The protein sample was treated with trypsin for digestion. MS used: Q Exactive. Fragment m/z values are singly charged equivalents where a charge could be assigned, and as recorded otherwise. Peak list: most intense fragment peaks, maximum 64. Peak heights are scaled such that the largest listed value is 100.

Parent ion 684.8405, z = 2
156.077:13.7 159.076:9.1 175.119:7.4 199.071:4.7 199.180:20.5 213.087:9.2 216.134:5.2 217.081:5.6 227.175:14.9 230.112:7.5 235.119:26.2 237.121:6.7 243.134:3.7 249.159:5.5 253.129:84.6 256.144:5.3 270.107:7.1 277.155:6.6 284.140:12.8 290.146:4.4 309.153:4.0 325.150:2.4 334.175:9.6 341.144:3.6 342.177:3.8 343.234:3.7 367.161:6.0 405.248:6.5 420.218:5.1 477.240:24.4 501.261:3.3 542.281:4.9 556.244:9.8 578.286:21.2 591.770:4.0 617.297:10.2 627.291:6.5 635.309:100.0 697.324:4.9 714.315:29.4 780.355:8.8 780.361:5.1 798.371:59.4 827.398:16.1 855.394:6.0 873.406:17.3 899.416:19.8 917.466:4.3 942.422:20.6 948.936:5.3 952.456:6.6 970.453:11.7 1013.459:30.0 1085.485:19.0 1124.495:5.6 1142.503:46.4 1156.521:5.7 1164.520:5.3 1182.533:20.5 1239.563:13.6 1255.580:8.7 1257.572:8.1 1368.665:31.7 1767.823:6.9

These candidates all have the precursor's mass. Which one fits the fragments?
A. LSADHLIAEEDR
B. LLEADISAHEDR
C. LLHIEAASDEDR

B
The matched b and y ions number 3 for A, 12 for B and 5 for C.

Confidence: near certain
Ions assigned:
| m/z | ion |
|---|---|
| 175.119 | y1+ |
| 290.146 | y2+ |
| 556.244 | y4+ |
| 627.291 | y5+ |
| 714.315 | y6+ |
| 827.398 | y7+ |
| 942.422 | y8+ |
| 1013.459 | y9+ |
| 1142.503 | y10+ |
| 1255.580 | y11+ |
| 227.175 | b2+ |
| 542.281 | b5+ |
| 1124.495 | y10-H2O+ |
| 199.180 | a2+ |
| 1368.665 | p+ |